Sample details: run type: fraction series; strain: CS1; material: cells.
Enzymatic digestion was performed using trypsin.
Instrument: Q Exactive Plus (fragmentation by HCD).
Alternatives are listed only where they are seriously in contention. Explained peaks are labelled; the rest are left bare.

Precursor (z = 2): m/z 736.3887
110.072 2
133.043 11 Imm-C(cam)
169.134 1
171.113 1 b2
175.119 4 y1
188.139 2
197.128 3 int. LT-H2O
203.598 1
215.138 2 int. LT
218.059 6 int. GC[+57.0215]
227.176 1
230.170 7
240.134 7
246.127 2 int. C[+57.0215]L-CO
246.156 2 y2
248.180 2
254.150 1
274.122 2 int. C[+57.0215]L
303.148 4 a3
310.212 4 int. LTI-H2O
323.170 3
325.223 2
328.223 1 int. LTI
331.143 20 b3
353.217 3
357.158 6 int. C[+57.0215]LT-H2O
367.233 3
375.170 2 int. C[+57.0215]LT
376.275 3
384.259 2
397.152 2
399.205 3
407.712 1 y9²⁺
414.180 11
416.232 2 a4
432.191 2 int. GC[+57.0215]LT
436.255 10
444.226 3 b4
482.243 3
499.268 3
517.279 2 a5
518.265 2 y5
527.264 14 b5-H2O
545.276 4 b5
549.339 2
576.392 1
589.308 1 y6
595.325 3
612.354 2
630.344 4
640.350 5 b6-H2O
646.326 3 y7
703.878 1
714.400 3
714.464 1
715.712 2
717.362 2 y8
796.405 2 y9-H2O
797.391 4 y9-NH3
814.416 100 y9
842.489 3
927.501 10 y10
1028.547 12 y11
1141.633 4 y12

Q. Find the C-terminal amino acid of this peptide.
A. Arginine (R)

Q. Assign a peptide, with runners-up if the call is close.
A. LGC[+57.0215]LTIPAGAGNTAR [0.99]

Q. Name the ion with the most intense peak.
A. The peak at m/z 814.416 is the ion y9, which here means the last 9 residues (PAGAGNTAR), charge 1+.